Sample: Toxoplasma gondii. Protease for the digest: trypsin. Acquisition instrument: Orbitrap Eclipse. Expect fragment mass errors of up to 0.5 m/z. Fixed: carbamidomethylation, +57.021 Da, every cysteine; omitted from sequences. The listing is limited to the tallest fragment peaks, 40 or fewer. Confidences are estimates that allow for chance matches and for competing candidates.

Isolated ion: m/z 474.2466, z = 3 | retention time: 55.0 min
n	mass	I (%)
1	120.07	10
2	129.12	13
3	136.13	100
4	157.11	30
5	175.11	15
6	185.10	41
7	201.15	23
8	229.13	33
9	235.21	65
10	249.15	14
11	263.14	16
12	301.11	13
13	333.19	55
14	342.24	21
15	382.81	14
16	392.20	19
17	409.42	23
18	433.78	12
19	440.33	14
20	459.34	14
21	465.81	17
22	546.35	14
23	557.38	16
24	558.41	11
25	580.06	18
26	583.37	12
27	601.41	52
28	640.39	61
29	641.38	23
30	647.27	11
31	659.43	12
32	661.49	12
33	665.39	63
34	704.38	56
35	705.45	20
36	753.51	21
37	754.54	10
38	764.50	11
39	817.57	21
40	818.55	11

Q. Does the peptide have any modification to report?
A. Yes, the peptide bears oxidation on M11.

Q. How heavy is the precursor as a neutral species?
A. That works out to 1419.718 Da: (m/z − 1.00728) × 3.

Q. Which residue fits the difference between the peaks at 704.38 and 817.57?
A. The spacing of 113.19 matches leucine or isoleucine (L/I), whose residue mass is 113.08.

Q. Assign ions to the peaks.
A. y1 (175.11) | y3 (459.34) | y4 (546.35) | y5 (647.27) | y6 (704.38) | y7 (817.57) | y7(2+) (409.42) | y8(2+) (465.81) | y10(2+) (580.06) | y11(2+) (661.49) | b2 (263.14) | y1-18 (157.11) | a2 (235.21) | immonium Y (136.13) | y6 iso1 (705.45) | y7 iso1 (818.55)

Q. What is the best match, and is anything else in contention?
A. VYLDLLGTSHM(ox)R
Match probability: 99%